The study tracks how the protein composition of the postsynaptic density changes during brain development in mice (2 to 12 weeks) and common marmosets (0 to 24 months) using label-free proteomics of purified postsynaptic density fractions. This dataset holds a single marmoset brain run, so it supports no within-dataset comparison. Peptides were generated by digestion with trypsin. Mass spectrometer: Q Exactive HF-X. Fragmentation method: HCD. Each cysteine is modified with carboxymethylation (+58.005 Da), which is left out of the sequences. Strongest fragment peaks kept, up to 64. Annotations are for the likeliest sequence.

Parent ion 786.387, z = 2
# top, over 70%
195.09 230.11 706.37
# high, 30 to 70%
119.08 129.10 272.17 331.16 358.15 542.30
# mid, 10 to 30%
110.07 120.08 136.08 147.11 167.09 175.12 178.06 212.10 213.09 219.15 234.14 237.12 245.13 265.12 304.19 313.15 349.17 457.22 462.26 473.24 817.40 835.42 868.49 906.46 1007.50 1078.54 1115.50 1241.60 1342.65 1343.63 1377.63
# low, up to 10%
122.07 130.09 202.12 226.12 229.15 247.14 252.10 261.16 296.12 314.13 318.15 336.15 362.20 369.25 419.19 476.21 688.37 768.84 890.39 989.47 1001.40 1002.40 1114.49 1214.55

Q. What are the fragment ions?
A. [(147.11, "y_1 +K"), (234.14, "y_2 +S"), (349.17, "y_3 +D"), (462.26, "y_4 +I"), (706.37, "y_6 +PF"), (835.42, "y_7 +E"), (906.46, "y_8 +A"), (1007.50, "y_9 +T"), (1078.54, "y_10 +A"), (1241.60, "y_11 +Y"), (1342.65, "y_12 +T"), (230.11, "b_2 +TQ"), (331.16, "b_3 +T"), (129.10, "y_1-H2O"), (130.09, "y_1-NH3"), (688.37, "y_6-H2O"), (817.40, "y_7-H2O"), (212.10, "b_2-H2O"), (213.09, "b_2-NH3"), (313.15, "b_3-H2O"), (314.13, "b_3-NH3"), (476.21, "b_4-H2O"), (202.12, "a_2"), (237.12, "int(TY-CO)"), (245.13, "int(PF)"), (265.12, "int(TY)"), (318.15, "int(TYA-H2O)"), (336.15, "int(TYA)"), (473.24, "int(PFID)"), (120.08, "F immonium"), (136.08, "Y immonium")]

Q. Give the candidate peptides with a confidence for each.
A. TQTYATAEPFIDSK, probability 99%

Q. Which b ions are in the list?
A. b2 and b3.

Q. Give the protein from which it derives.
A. Synapsin-2 (SYN2, F6Z6F3, Callithrix jacchus), residues 301 to 314.

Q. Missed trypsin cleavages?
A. Missed sites: 0.